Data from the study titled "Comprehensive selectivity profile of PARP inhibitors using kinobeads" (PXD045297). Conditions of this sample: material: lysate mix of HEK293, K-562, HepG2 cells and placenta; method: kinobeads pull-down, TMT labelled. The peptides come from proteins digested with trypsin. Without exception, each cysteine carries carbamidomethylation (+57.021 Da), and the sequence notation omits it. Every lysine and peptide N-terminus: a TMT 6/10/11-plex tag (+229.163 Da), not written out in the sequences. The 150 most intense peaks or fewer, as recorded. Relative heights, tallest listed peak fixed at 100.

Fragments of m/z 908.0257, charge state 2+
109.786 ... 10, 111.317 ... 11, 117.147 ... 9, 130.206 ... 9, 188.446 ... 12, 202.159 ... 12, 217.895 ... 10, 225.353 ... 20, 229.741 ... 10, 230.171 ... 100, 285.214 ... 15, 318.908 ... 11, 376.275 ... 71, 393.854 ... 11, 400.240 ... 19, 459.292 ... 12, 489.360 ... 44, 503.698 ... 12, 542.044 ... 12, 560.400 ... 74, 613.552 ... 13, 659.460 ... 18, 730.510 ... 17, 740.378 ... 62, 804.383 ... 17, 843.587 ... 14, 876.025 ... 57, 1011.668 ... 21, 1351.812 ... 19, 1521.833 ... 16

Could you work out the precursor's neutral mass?
The neutral mass is 1814.037 Da, from (m/z − 1.00728) × 2.

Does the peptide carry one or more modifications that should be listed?
Modified: yes (oxidation on M1).

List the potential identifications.
M(+15.99)SPENPALAVAIK 0.99

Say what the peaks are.
230.171 cleaved tag; 376.275 y_1; 400.240 b_2-CH4SO; 489.360 y_2; 560.400 y_3; 659.460 y_4; 730.510 y_5; 740.378 b_5-CH4SO; 804.383 b_5; 843.587 y_6; 876.025 precursor-CH4SO^2; 1011.668 y_8; 1351.812 y_11

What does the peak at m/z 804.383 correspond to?
You are looking at b_5 at m/z 804.383, which corresponds to the first 5 residues (MSPEN), charge 1+.

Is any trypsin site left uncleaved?
Zero.